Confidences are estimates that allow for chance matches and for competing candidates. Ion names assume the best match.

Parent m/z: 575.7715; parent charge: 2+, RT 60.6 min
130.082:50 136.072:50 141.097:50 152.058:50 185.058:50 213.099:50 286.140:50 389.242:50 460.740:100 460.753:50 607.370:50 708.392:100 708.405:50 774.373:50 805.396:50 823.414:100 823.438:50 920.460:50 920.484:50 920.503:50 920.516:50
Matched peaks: 389.242 (y3); 460.740 (y8++); 708.392 (y6); 805.396 (y7-H2O); 823.414 (y7); 920.484 (y8)
Candidate peptides:
#1 DDPDTFAELK, probability 0.75

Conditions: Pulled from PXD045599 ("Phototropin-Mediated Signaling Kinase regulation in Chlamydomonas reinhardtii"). Sampled organism(s): Chlamydomonas reinhardtii. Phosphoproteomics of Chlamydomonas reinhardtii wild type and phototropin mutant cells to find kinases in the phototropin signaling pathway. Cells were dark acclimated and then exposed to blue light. Proteins were cut into peptides with trypsin. The mass spectrometer used for acquisition was TripleTOF 5600.